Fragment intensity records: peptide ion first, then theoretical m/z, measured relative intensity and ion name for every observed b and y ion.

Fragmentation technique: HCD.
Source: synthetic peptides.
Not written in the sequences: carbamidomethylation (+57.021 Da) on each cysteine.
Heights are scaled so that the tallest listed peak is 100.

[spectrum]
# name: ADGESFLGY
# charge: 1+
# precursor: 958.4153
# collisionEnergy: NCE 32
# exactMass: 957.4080
(182.081, 24%) "y1";
(187.071, 100%) "b2";
(239.103, 45%) "y2";
(244.093, 59%) "b3";
(352.187, 39%) "y3";
(373.135, 63%) "b4";
(460.167, 82%) "b5";
(499.255, 7%) "y4";
(607.236, 77%) "b6";
(720.320, 18%) "b7";
(777.341, 9%) "b8"

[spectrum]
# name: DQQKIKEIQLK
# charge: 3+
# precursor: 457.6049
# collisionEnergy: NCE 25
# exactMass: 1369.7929
(147.113, 35%) "y1";
(244.093, 60%) "b2";
(251.173, 2%) "y4^2";
(260.197, 16%) "y2";
(372.151, 15%) "b3";
(379.742, 47%) "y6^2";
(388.255, 11%) "y3";
(435.738, 16%) "b7^2";
(436.284, 24%) "y7^2";
(492.280, 5%) "b8^2";
(500.246, 10%) "b4";
(500.332, 35%) "y8^2";
(501.340, 32%) "y4";
(556.309, 6%) "b9^2";
(564.361, 100%) "y9^2";
(612.851, 8%) "b10^2";
(613.330, 18%) "b5";
(628.390, 6%) "y10^2";
(630.382, 48%) "y5";
(741.425, 2%) "b6";
(758.477, 13%) "y6";
(871.561, 5%) "y7"

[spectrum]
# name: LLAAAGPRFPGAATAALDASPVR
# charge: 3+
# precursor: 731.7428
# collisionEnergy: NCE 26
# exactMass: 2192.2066
(175.119, 4%) "y1";
(227.175, 39%) "b2";
(298.213, 33%) "b3";
(369.250, 19%) "b4";
(371.240, 16%) "y3";
(440.287, 10%) "b5";
(458.272, 28%) "y4";
(497.308, 9%) "b6";
(526.306, 9%) "b11^2";
(529.309, 51%) "y5";
(561.825, 16%) "b12^2";
(597.343, 10%) "b13^2";
(644.336, 100%) "y6";
(647.867, 27%) "b14^2";
(683.385, 32%) "b15^2";
(718.904, 31%) "b16^2";
(757.420, 77%) "y7";
(828.457, 77%) "y8";
(832.960, 5%) "b18^2";
(848.960, 31%) "y17^2";
(868.478, 12%) "b19^2";
(877.471, 51%) "y18^2";
(897.531, 14%) "b9";
(899.495, 34%) "y9";
(912.989, 44%) "y19^2";
(948.508, 36%) "y20^2";
(984.026, 96%) "y21^2";
(1000.542, 22%) "y10";
(1040.568, 5%) "y22^2";
(1122.642, 15%) "b12";
(1193.679, 14%) "b13";
(1296.691, 5%) "y14"

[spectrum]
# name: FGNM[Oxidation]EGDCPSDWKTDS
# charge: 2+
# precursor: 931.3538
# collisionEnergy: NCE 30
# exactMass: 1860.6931
(205.097, 15%) "b2";
(319.140, 51%) "b3";
(322.124, 12%) "y3";
(450.219, 100%) "y4";
(466.175, 33%) "b4";
(595.218, 19%) "b5";
(636.299, 67%) "y5";
(652.240, 6%) "b6";
(751.326, 17%) "y6";
(767.266, 33%) "b7";
(821.319, 8%) "b14^2";
(838.358, 12%) "y7";
(878.833, 7%) "b15^2";
(927.297, 16%) "b8";
(935.411, 81%) "y8";
(1095.441, 29%) "y9";
(1210.468, 11%) "y10";
(1226.409, 15%) "b11";
(1267.490, 37%) "y11";
(1396.532, 19%) "y12"

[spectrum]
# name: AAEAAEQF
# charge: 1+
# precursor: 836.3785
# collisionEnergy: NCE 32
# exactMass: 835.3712
(143.081, 45%) "b2";
(166.086, 20%) "y1";
(272.124, 100%) "b3";
(294.145, 21%) "y2";
(343.161, 70%) "b4";
(414.198, 42%) "b5";
(543.241, 25%) "b6"

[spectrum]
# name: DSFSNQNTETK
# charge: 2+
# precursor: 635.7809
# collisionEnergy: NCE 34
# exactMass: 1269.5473
(147.113, 16%) "y1";
(203.066, 26%) "b2";
(248.160, 41%) "y2";
(350.135, 8%) "b3";
(360.680, 1%) "y6^2";
(377.203, 13%) "y3";
(417.701, 3%) "y7^2";
(437.167, 5%) "b4";
(461.217, 2%) "y8^2";
(478.251, 25%) "y4";
(534.751, 6%) "y9^2";
(551.210, 2%) "b5";
(592.294, 36%) "y5";
(679.268, 2%) "b6";
(720.352, 24%) "y6";
(834.395, 48%) "y7";
(921.427, 100%) "y8";
(1068.496, 14%) "y9"